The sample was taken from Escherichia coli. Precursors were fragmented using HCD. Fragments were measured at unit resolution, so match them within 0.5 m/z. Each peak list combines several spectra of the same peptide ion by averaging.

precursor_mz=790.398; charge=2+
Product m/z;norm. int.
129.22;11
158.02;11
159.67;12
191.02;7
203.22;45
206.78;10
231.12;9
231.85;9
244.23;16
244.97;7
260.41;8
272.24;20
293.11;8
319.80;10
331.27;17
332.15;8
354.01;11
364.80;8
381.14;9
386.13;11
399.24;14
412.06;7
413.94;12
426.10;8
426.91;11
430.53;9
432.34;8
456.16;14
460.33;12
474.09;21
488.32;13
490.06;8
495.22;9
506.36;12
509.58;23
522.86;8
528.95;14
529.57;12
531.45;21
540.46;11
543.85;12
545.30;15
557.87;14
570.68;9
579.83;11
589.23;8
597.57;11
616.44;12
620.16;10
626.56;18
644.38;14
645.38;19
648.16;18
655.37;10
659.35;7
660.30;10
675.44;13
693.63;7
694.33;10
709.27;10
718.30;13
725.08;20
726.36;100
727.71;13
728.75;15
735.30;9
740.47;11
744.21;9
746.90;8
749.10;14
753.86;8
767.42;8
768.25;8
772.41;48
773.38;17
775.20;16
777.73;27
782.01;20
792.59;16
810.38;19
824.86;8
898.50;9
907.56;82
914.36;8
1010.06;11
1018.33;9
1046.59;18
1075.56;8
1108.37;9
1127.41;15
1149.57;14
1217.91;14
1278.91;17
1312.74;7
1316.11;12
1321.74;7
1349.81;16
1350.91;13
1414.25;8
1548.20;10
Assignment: MVAENQPGHIDQIK (confidence 0.99)
Modifications: none | Elemental formula: C67H110N20O22S | Matched intensity: 21% | Cleavages seen: 7 of 13 | Protein: DNA-binding transcriptional repressor Mlc (mlc, P50456) | Protein positions: 1-14 | Order not fixed by the main ion series: A3-E4, P7-H9, I10-Q12, I13-K14
Fragment ions: {"129.22": "y1-H2O", "203.22": "a2", "231.12": "b2", "260.41": "y2", "545.30": "b5", "616.44": "y5", "645.38": "a6", "655.37": "b6-H2O", "675.44": "y12²⁺", "725.08": "y13²⁺", "810.38": "y7 or b8-NH3", "907.56": "y8", "1149.57": "y10", "1349.81": "y12", "1350.91": "y12 13C"}